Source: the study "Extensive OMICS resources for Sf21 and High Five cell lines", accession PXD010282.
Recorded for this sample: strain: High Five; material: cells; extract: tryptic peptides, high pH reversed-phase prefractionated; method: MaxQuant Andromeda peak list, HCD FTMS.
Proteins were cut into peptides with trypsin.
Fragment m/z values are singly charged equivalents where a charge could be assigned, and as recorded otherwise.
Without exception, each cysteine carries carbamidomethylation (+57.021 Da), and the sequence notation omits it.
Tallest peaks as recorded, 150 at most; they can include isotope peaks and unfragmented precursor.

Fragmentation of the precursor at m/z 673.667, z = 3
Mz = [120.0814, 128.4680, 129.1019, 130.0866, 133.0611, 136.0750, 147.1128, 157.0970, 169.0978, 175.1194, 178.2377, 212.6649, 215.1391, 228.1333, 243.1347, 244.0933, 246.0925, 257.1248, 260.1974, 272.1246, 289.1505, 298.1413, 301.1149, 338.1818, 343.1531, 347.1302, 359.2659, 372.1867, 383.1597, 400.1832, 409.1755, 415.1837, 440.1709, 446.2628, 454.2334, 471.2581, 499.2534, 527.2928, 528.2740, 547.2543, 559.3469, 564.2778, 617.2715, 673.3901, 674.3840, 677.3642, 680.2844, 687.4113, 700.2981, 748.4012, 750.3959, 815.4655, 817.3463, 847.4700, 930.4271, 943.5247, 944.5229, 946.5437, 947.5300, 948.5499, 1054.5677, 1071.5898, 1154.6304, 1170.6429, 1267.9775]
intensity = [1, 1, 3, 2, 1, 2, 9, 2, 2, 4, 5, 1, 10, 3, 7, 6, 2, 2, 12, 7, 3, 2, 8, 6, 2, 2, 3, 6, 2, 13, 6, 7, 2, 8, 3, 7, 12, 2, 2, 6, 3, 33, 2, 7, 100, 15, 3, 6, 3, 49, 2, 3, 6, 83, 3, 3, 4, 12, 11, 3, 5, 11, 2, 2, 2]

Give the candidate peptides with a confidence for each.
IEEMNTMVQQQQEAVIK (0.99)

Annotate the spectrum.
129.1019 = y1-H2O+ | 130.0866 = y1-NH3+ | 147.1128 = y1+ | 215.1391 = a2+ | 243.1347 = b2+ | 260.1974 = y2+ | 359.2659 = y3+ | 527.2928 = y9-H2O++ | 559.3469 = y5+ | 687.4113 = y6+ | 700.2981 = b6-H2O+ | 815.4655 = y7+ | 943.5247 = y8+ | 1054.5677 = y9-NH3+ | 1071.5898 = y9+ | 1170.6429 = y10+

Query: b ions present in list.
b2.